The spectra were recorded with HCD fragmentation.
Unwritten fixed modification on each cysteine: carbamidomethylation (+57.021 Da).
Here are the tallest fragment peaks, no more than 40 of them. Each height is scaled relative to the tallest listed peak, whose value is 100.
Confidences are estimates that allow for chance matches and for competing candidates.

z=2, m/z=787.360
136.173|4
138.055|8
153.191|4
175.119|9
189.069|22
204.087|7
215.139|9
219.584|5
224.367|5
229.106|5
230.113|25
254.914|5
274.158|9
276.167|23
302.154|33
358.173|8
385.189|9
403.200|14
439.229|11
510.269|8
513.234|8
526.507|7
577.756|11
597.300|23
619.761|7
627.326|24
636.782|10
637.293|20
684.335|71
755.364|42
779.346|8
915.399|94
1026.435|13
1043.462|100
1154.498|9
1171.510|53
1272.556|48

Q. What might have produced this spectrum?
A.
1) MGITQQCASSAYTR - very strong

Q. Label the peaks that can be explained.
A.
ion	m/z
y(1)	175.119
y(2)	276.167
y(3)	439.229
y(4)	510.269
y(5)	597.300
y(6)	684.335
y(7)	755.364
y(8)	915.399
y(9)	1043.462
y(10)	1171.510
y(11)	1272.556
y(11) 2+	636.782
b(2)	189.069
b(3)	302.154
b(4)	403.200
y(9)-NH3	1026.435
y(9)-H2O 2+	513.234
y(10)-NH3	1154.498
y(10)-NH3 2+	577.756
b(4)-H2O	385.189
a(3)	274.158
internal IT	215.139
internal TQ	230.113
internal TQQ	358.173

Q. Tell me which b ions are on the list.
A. b2, b3 and b4.

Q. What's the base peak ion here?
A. That peak, m/z 1043.462, is y(9): the last 9 residues (QCASSAYTR), charge 1+.

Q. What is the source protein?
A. Basement membrane-specific heparan sulfate proteoglycan core protein (HSPG2, P98160), residues 1328 to 1341.